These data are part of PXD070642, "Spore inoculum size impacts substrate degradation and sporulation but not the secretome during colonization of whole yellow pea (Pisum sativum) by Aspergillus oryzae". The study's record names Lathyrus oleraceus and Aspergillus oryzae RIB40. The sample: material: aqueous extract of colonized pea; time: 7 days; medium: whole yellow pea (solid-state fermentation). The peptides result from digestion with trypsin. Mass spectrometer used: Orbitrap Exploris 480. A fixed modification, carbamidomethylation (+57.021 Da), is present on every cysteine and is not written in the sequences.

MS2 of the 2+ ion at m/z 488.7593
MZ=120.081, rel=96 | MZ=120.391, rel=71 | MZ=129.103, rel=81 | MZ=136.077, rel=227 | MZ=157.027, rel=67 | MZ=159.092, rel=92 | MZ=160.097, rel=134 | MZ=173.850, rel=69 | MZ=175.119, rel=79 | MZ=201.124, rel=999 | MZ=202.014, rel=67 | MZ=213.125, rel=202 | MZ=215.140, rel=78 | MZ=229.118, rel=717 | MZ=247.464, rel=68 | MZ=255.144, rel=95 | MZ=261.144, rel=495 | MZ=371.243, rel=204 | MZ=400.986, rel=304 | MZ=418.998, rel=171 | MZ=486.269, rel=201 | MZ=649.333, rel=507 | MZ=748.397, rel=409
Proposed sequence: DIVYDVPR
Probability: 0.99
Modified residues: none
Chemical formula: C44H69N11O14
Matched intensity: 63%
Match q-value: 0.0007
From protein: DNA, SC011 (AO090011000307, Q2U0U0)
Location: 153-160
Species: Aspergillus oryzae
Neutral mass: 975.504 Da
Assigned peaks:
* 136.077 = Imm-Y
* 175.119 = y1+
* 201.124 = a2+
* 229.118 = b2+
* 255.144 = y2-NH3+
* 371.243 = y3+
* 486.269 = y4+
* 649.333 = y5+
* 748.397 = y6+